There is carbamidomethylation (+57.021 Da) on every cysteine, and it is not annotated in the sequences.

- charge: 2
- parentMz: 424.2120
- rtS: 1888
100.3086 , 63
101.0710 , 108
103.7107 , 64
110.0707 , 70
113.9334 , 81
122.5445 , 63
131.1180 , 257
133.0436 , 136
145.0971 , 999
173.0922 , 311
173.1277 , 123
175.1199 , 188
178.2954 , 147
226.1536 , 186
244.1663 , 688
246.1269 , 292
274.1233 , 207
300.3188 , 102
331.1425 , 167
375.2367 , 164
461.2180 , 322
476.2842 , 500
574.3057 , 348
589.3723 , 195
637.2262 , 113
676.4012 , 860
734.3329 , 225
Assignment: ICLGCPK - high
Precursor error: +0.3 ppm | Matched intensity: 37% | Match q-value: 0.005 | Protein match: Thiol proteinase inhibitor (KNG1, A0A6J2CFX9) | Residues: 262-268 | Order not fixed by the main ion series: G4-C5, P6-K7
Fragment annotation:
- y2, 244.17
- y4, 461.22
- y5, 574.31
- y6, 734.33
- b2, 274.12
- y2-H2O, 226.15
- a2, 246.13
- int(CLG), 331.14
- imm(C(cam)), 133.04

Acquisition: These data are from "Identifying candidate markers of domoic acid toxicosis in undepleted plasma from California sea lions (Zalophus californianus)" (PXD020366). The sample was taken from Zalophus californianus. The sample: material: plasma, undepleted. The proteins had been digested by trypsin. The measurements were made on Orbitrap Fusion Lumos.